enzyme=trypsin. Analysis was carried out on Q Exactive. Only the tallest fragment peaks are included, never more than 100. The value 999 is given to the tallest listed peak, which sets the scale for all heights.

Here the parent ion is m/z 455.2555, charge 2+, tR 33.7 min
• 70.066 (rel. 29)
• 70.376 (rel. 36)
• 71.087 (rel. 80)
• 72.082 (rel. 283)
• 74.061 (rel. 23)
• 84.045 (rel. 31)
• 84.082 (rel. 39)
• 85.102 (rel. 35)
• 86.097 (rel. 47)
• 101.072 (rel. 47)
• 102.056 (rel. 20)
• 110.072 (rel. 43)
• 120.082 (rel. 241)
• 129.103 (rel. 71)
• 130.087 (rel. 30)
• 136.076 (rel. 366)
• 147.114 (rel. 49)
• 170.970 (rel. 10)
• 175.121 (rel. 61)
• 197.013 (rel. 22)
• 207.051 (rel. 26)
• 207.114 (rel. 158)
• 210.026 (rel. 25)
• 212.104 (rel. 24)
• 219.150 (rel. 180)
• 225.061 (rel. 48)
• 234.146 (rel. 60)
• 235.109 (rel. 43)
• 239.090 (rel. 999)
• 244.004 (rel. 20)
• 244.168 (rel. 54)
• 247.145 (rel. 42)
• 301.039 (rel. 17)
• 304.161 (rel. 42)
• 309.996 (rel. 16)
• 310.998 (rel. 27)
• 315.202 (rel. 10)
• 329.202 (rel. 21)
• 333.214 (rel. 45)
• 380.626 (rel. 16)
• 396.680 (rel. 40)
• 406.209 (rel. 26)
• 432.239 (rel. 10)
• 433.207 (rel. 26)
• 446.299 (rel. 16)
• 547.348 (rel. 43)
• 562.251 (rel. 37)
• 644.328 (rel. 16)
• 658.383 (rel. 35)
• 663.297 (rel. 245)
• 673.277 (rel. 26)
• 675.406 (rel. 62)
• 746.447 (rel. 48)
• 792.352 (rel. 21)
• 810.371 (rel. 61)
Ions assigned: 147.11 (y1 +K), 234.15 (y2 +S), 333.21 (y3 +V), 446.30 (y4 +I), 547.35 (y5 +T), 675.41 (y6 +Q), 746.45 (y7 +A), 235.11 (b2 +YA), 129.10 (y1-H2O), 130.09 (y1-NH3), 315.20 (y3-H2O), 658.38 (y6-NH3), 329.20 (y6-H2O^2+), 207.11 (a2), 72.08 (imm. V), 74.06 (imm. T), 84.05 (imm. Q-NH3), 84.08 (imm. K-NH3), 86.10 (imm. L/I), 101.07 (imm. Q), 136.08 (imm. Y)
Proposed peptide: YAQTIVSK
Confidence: confident
Modifications: none
Error: -0.3 ppm
Share of listed intensity explained: 37%
Bonds covered: 7 of 7
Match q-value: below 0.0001
Observed mass: 908.496 Da
Stretches of unproven order: none
Probably co-isolated: VFTEEER, 2+, precursor 455.22. Ions: 175.12 (y1), 247.15 (b2), 304.16 (y2), 433.21 (y3), 562.25 (y4), 663.30 (y5), 810.37 (y6)